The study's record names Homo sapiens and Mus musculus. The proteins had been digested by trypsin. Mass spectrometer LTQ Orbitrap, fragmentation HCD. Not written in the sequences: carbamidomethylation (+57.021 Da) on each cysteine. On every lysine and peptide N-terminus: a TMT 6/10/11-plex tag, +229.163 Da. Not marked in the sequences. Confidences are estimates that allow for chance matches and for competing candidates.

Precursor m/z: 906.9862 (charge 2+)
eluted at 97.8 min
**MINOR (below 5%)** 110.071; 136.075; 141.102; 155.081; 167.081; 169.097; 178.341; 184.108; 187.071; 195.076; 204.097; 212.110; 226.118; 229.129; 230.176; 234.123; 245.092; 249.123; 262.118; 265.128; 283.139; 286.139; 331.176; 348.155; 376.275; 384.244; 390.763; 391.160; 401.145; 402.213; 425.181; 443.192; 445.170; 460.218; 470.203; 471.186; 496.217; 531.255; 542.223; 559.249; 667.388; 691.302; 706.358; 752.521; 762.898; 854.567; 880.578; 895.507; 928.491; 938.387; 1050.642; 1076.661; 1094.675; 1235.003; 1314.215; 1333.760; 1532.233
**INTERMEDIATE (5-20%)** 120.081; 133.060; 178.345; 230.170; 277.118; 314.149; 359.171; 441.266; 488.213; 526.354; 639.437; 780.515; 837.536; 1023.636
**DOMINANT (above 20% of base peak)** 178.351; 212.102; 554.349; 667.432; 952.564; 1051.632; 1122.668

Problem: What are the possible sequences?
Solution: PGGLLLGDVAPNFEAN, probability 0.99

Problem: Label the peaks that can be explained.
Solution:
m/z 120.08: F immonium
m/z 133.06: y1
m/z 141.10: int. AP-CO
m/z 169.10: int. AP
m/z 184.11: int. PN-CO
m/z 187.07: y2-NH3
m/z 204.10: y2
m/z 212.10: int. PN
m/z 230.17: intact tag
m/z 234.12: int. NF-CO
m/z 249.12: int. FE-CO
m/z 262.12: int. NF
m/z 277.12: int. FE
m/z 283.14: int. APN
m/z 286.14: int. LGD
m/z 348.16: int. FEA
m/z 359.17: int. PNF
m/z 384.24: b2
m/z 391.16: int. NFE
m/z 441.27: b3
m/z 488.21: int. PNFE
m/z 526.35: a4
m/z 554.35: b4
m/z 559.25: int. PNFEA
m/z 639.44: a5
m/z 667.43: b5
m/z 691.30: y6
m/z 752.52: a6
m/z 780.52: b6
m/z 837.54: b7
m/z 952.56: b8
m/z 1023.64: a9
m/z 1051.63: b9
m/z 1094.68: a10
m/z 1122.67: b10
m/z 1333.76: b12

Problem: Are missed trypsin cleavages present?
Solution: None were missed.

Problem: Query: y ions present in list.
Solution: y1, y2 and y6.

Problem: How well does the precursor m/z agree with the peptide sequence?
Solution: From the calculated m/z, 906.9883, an error of -2.3 ppm follows.

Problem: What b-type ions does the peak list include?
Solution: b2, b3, b4, b5, b6, b7, b8, b9, b10 and b12.